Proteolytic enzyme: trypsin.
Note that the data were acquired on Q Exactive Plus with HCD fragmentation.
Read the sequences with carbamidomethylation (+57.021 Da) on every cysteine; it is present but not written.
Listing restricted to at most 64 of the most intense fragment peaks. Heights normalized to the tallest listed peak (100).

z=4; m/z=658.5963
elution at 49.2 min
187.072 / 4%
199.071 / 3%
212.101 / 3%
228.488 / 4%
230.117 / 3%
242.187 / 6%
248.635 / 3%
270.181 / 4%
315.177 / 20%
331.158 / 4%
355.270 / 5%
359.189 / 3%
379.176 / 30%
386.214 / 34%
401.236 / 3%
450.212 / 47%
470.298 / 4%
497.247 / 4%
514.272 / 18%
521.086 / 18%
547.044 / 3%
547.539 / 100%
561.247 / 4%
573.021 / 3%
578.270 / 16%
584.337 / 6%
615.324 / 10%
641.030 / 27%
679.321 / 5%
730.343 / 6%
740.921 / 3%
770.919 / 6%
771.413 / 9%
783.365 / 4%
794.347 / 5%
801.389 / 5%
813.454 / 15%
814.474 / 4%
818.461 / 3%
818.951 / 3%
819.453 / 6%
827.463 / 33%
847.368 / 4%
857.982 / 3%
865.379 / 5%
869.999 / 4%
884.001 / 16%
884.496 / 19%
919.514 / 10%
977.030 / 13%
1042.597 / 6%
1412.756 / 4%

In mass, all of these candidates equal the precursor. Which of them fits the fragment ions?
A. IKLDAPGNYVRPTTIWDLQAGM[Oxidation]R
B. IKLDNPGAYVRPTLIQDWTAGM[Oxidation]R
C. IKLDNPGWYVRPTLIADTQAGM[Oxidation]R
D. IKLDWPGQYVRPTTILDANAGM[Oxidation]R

C fits best. Matched b and y ions by option: 6 for A, 6 for B, 16 for C and 5 for D.

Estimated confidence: very high
Assignments: 187.072: AD internal | 212.101: NP internal | 242.187: b2 | 315.177: y3-64 | 331.158: y6-18^2+ | 355.270: b3 | 379.176: y3 | 386.214: y4-64 | 450.212: y4 | 470.298: b4 | 514.272: b13^3+ | 561.247: y5-17 | 578.270: y5 | 584.337: b5 | 615.324: y6-64 | 679.321: y6 | 730.343: y7-64 | 770.919: b13^2+ | 794.347: y7 | 801.389: y8-64 | 818.461: b14-18^2+ | 818.951: b14-17^2+ | 819.453: b14-17^2+ isotope | 827.463: b14^2+ | 847.368: y8-18 | 865.379: y8 | 884.001: b15^2+ | 884.496: b15^2+ isotope | 919.514: b16^2+ | 977.030: b17^2+